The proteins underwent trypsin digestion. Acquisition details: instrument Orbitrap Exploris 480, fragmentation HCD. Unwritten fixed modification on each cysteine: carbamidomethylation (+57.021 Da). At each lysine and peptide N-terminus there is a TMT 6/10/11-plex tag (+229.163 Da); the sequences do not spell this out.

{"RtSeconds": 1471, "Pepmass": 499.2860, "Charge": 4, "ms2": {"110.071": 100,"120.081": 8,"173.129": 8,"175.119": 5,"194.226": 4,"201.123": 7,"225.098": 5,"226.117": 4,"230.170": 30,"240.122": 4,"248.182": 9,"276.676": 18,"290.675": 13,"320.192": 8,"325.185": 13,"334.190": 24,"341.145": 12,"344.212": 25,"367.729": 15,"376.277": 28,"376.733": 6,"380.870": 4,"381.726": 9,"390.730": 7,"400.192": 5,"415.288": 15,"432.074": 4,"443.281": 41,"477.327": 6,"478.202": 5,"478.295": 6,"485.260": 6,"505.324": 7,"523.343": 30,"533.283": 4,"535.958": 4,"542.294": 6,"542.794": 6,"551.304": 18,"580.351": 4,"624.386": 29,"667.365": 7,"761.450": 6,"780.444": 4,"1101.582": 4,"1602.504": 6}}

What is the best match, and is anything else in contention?
NVHSILPQDHTFK - almost certain, 99%

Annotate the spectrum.
376.277 = y1 +K, 523.343 = y2 +F, 624.386 = y3 +T, 761.450 = y4 +H, 1101.582 = y7 +PQD, 551.304 = y7 2+, 344.212 = b1 +N, 443.281 = b2 +V, 580.351 = b3 +H, 290.675 = b3 2+, 667.365 = b4 +S, 334.190 = b4 2+, 780.444 = b5 +I, 390.730 = b5 2+, 542.294 = y7-H2O 2+, 542.794 = y7-NH3 2+, 325.185 = b4-H2O 2+, 381.726 = b5-H2O 2+, 415.288 = a2, 173.129 = SI-CO internal, 201.123 = SI internal, 225.098 = HS internal, 226.117 = PQ internal, 341.145 = PQD internal, 478.202 = PQDH internal, 110.071 = immonium H, 120.081 = immonium F, 230.170 = cleaved tag

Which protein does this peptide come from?
MAM domain-containing protein 2 (MAMDC2, Q7Z304), residues 199 to 211.

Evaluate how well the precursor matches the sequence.
Using the theoretical m/z of 499.2860, one obtains an error of -0.1 ppm.

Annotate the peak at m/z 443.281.
mz=443.281; ion=b2; description=the first 2 residues (NV), charge 1+

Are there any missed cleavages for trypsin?
No missed cleavages.